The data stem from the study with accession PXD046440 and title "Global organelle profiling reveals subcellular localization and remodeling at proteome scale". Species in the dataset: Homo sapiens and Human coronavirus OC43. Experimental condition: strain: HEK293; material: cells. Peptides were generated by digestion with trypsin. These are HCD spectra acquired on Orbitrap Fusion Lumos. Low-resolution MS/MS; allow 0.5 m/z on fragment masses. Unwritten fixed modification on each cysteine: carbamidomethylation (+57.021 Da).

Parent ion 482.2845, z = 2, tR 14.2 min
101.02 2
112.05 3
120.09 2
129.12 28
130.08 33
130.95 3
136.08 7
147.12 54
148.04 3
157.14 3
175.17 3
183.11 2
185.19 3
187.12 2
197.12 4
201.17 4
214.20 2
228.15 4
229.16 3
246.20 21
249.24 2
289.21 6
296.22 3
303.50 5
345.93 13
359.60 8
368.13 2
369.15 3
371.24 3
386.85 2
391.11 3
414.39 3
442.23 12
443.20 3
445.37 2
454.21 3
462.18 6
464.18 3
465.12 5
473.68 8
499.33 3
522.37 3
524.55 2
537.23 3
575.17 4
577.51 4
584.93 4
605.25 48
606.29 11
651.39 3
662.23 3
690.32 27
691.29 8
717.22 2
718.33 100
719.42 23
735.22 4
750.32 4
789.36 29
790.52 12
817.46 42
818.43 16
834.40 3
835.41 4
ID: GRVEYLVK [very strong]
Elemental formula: C44H74N12O12
Mass error: -0.5 ppm
Share of listed intensity explained: 69%
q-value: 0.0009
Protein: E3 SUMO-protein ligase CBX4 (CBX4, O00257)
Residues: 24-31
Species: Homo sapiens
Measured neutral mass: 962.554 Da
Assigned peaks: y1 +K = 147.12; y2 +V = 246.20; y4 +YL = 522.37; y5 +E = 651.39; b2 +GR = 214.20; b4 +VE = 442.23; b5 +Y = 605.25; b6 +L = 718.33; b7 +V = 817.46; y1-H2O = 129.12; y1-NH3 = 130.08; y2-H2O = 228.15; b2-NH3 = 197.12; b3-NH3 = 296.22; a6 = 690.32; Y immonium = 136.08; b4 iso1 = 443.20; b5 iso1 = 606.29; b6 iso1 = 719.42; b7 iso1 = 818.43